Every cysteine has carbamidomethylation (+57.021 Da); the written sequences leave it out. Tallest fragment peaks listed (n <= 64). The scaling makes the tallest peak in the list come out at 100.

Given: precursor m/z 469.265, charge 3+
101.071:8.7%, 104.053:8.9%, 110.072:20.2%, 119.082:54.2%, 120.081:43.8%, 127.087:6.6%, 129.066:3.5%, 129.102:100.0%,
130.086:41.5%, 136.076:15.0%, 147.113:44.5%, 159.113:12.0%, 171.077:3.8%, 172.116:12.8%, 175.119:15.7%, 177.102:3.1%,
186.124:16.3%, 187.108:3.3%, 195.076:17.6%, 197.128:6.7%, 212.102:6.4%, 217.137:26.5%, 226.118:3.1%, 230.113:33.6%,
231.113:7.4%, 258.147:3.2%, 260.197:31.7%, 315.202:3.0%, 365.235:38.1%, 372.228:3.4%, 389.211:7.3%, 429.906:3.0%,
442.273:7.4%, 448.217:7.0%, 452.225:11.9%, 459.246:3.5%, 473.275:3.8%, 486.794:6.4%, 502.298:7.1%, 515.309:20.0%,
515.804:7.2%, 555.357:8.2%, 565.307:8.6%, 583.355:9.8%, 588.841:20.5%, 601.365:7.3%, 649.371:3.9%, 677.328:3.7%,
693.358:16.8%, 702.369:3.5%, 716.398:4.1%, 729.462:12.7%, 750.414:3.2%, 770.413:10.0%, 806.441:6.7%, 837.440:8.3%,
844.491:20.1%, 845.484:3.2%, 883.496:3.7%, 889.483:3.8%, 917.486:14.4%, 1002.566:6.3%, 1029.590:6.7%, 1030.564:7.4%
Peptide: TQFGKDLRAELK, probability 99%
Mods: none | Formula: C62H104N18O19 | Theoretical neutral mass: 1404.7725 Da | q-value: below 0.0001 | Observed mass: 1404.773 Da
Peaks accounted for:
y1: 147.113
y2: 260.197
y6: 729.462
y6²⁺: 365.235
y7: 844.491
y8²⁺: 486.794
y9²⁺: 515.309
y10²⁺: 588.841
b2: 230.113
b6: 677.328
y1-H2O: 129.102
y1-NH3: 130.086
b2-H2O: 212.102
internal FGKD: 448.217
Q immonium: 101.071
F immonium: 120.081

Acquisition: Organism: Dreissena polymorpha. Protease for the digest: trypsin. The spectra were recorded on Q Exactive HF.